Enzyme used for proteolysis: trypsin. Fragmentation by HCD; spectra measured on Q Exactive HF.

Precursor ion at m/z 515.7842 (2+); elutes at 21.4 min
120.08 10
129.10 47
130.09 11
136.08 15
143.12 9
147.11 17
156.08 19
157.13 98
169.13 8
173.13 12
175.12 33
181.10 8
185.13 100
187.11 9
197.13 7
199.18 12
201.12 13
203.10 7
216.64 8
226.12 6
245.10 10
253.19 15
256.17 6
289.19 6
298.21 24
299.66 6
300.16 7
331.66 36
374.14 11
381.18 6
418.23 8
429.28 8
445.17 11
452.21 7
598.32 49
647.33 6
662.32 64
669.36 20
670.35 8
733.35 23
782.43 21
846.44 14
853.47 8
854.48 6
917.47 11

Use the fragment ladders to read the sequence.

With a charge of 2+, the precursor at m/z 515.7842 amounts to 1029.554 Da as a neutral molecule.

y-ion ladder, read starting at the C-terminus, from H2O plus a proton (19.018):
y1 147.11: +128.09 = K
y3 289.19: +142.08 = possibly A + A
y4 418.23: +129.04 = E
y6 662.32: +244.09 = possibly M(+15.99) + P (order not shown)
y7 733.35: +71.03 = A
y8 846.44: +113.09 = L/I
y9 917.47: +71.03 = A
Spacing between the final y ion and MH+: 113.09 = L/I

For the b series, read from the N-terminus and start from a proton (1.007):
b2 185.13: +184.12 = possibly A + L/I (order not shown)
b3 298.21: +113.08 = L/I

Combined: LALA<gap 244.09>E<gap 142.08>K. These steps give only the mass of each gap. I and L are not distinguished.

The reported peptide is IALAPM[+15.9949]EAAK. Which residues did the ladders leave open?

244.09: PM[+15.9949], 244.088 by calculation
142.08: AA, 142.074 by calculation
Its calculated mass is 1029.553 Da, and the precursor gives 1029.554.

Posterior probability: 98%
Fragment assignments: 147.11 (y1), 289.19 (y3), 418.23 (y4), 662.32 (y6), 331.66 (y6++), 733.35 (y7), 846.44 (y8), 917.47 (y9), 185.13 (b2), 298.21 (b3), 129.10 (y1-H2O), 130.09 (y1-NH3), 201.12 (y2-NH3), 598.32 (y6-CH4SO), 299.66 (y6-CH4SO++), 669.36 (y7-CH4SO), 782.43 (y8-CH4SO), 157.13 (a2), 245.10 (internal-PM[+15.9949]), 256.17 (internal-ALA), 374.14 (internal-PM[+15.9949]E), 445.17 (internal-APM[+15.9949]E)